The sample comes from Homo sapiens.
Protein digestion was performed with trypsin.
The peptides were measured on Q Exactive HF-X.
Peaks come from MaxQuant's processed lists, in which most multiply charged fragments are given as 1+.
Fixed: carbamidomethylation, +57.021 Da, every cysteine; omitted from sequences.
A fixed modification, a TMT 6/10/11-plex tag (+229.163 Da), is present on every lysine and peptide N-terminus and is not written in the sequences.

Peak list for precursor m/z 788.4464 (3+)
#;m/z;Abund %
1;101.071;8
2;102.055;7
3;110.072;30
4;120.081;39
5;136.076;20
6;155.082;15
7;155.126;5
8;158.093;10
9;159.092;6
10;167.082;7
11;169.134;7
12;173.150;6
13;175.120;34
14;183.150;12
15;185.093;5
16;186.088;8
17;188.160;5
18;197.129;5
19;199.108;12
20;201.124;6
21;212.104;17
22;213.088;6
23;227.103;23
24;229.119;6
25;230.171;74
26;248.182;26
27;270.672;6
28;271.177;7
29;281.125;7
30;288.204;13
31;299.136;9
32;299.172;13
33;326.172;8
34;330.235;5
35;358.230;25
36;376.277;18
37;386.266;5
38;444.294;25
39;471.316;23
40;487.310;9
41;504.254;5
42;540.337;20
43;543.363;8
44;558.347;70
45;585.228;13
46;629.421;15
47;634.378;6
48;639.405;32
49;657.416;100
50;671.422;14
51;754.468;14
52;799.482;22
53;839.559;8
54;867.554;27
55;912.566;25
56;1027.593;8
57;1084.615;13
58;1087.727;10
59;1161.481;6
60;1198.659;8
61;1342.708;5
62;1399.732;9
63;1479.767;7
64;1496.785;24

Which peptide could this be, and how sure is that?
QLSVPIPGGSNGDIQQVGVIR
Certainty: 99%

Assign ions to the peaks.
101.071 [Imm-Q], 155.082 [int. PG], 158.093 [y1-NH3], 169.134 [int. VP-CO], 175.120 [y1], 197.129 [int. VP], 201.124 [int. LS], 212.104 [int. PGG], 229.119 [int. DI], 230.171 [intact tag], 271.177 [y2-NH3], 288.204 [y2], 299.136 [int. PGGS], 330.235 [a1], 358.230 [b1], 444.294 [y4], 471.316 [b2], 540.337 [b3-H2O], 543.363 [y5], 558.347 [b3], 629.421 [a4], 639.405 [b4-H2O], 657.416 [b4], 671.422 [y6], 754.468 [b5], 799.482 [y7], 839.559 [a6], 867.554 [b6], 912.566 [y8], 1027.593 [y9], 1084.615 [y10], 1198.659 [y11], 1342.708 [y13], 1399.732 [y14], 1479.767 [y15-NH3], 1496.785 [y15]

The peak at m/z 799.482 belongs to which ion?
m/z 799.482: y7, the last 7 residues (QQVGVIR), charge 1+.

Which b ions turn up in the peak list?
b1, b2, b3, b4, b5 and b6.

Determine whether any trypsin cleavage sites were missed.
None present.

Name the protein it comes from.
E3 ubiquitin-protein ligase TRIM33 (TRIM33, Q9UPN9), residues 160 to 180.